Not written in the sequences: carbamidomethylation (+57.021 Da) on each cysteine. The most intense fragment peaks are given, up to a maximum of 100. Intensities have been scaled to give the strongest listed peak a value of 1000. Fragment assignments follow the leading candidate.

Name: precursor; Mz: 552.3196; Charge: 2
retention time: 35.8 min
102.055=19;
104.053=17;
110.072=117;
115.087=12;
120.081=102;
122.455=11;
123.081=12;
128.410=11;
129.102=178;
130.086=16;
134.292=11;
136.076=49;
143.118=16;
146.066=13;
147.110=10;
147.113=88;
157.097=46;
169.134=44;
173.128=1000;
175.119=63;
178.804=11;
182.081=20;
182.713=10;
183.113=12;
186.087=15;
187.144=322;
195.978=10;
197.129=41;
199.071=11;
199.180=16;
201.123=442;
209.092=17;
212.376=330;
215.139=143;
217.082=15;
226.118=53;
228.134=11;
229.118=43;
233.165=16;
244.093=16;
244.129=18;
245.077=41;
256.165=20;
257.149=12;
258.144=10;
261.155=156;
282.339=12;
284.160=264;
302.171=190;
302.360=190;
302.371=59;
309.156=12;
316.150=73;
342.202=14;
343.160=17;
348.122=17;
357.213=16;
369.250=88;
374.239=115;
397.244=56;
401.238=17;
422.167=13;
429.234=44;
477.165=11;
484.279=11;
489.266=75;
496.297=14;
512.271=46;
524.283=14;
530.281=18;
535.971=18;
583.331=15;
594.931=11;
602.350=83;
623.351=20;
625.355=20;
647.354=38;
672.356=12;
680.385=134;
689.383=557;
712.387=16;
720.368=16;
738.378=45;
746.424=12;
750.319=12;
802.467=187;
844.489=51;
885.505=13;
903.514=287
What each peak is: 147.113 (y1 +K); 261.155 (y2 +N); 374.239 (y3 +L); 489.266 (y4 +D); 602.350 (y5 +L); 689.383 (y6 +S); 802.467 (y7 +I); 903.514 (y8 +T); 201.123 (b2 +SL); 302.171 (b3 +T); 129.102 (y1-18); 130.086 (y1-17); 244.129 (y2-17); 357.213 (y3-17); 672.356 (y6-17); 885.505 (y8-18); 183.113 (b2-18); 284.160 (b3-18); 397.244 (b4-18); 484.279 (b5-18); 712.387 (b7-18); 173.128 (a2); 187.144 (LT-28 internal); 197.129 (LT-18 internal); 215.139 (LT internal); 228.134 (LN internal); 229.118 (LD internal); 316.150 (SLD internal); 342.202 (LDL internal); 343.160 (DLN internal); 429.234 (ISLD internal)
Peptide: SLTISLDLNK
How sure: very high, 99%
Formula: C48H86N12O17
Matched intensity: 68%
Cleavages seen: 8 of 9
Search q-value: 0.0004

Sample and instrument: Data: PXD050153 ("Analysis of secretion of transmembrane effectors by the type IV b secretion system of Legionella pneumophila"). Biological source: Legionella pneumophila. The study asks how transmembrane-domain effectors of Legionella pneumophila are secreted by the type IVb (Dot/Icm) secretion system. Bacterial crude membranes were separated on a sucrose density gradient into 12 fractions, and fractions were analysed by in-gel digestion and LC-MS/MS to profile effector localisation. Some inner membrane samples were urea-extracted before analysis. Sucrose gradient membrane fractionation into 12 fractions, optional 8 M urea extraction, SDS-PAGE, in-gel trypsin/chymotrypsin digestion; Easy-nLC 1200 reversed phase 57 or 87 min gradient, Q Exactive HF data-dependent HCD. The digesting enzyme was trypsin. Fragmentation was carried out by HCD.